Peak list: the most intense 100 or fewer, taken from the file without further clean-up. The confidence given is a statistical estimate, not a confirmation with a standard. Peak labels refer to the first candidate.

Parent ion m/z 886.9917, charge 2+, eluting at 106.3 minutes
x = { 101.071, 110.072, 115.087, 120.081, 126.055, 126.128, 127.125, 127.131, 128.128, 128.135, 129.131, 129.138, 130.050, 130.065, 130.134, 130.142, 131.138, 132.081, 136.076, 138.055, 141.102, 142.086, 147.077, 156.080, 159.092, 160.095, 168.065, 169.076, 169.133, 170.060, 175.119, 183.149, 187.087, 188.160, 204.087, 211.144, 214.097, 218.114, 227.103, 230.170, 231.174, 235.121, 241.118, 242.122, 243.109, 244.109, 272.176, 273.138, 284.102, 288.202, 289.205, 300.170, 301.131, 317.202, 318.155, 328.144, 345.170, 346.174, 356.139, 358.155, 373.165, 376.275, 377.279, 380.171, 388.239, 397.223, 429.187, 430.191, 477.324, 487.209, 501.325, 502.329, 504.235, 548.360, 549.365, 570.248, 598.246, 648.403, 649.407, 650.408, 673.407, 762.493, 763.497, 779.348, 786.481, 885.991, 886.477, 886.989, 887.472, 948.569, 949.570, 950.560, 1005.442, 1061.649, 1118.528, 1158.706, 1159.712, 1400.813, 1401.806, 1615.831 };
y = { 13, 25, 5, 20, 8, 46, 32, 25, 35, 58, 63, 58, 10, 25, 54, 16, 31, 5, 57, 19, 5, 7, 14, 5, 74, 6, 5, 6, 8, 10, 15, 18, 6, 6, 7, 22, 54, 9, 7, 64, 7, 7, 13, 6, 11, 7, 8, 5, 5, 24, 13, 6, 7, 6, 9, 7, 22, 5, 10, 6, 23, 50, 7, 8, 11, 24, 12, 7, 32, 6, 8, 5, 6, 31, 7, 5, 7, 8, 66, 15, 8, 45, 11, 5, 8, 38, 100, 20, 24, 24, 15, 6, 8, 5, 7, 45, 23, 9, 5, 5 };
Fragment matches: 101.071 is Q immonium, 126.128 is reporter, 127.125 is reporter, 127.131 is reporter, 128.128 is reporter, 128.135 is reporter, 129.131 is reporter, 129.138 is reporter, 130.134 is reporter, 130.142 is reporter, 131.138 is reporter, 159.092 is W immonium, 160.095 is W immonium iso1, 230.170 is cleaved tag, 231.174 is cleaved tag iso1, 243.109 is GGQ internal, 301.131 is WGG internal, 345.170 is a2, 346.174 is a2 iso1, 373.165 is b2, 376.275 is y1, 377.279 is y1 iso1, 397.223 is PLW internal, 429.187 is WGGQ internal, 430.191 is WGGQ internal iso1, 477.324 is y2, 487.209 is b4, 548.360 is y3, 549.365 is y3 iso1, 598.246 is b5-NH3, 649.407 is y4, 650.408 is y4 iso1, 762.493 is y5, 763.497 is y5 iso1, 886.989 is parent++, 948.569 is y6, 949.570 is y6 iso1, 1061.649 is y7, 1158.706 is y8, 1159.712 is y8 iso1, 1400.813 is y11, 1401.806 is y11 iso1
Candidate: WWGGQPLWITATK[TMT6plex]
Posterior probability: 99%
Competing matches: none
PTMs: a TMT 6/10/11-plex tag on K13; Elemental formula: C84[13C]4H126N19[15N]O19; Mass error: +4.3 ppm; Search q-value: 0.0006; Protein match: Autotaxin (ENPP2, A0A8C0YTW1); Position in protein: 349-361; Taxon: Canis lupus

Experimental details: Sample from Canis lupus familiaris. Digestion: trypsin. Data were collected on Q Exactive Plus.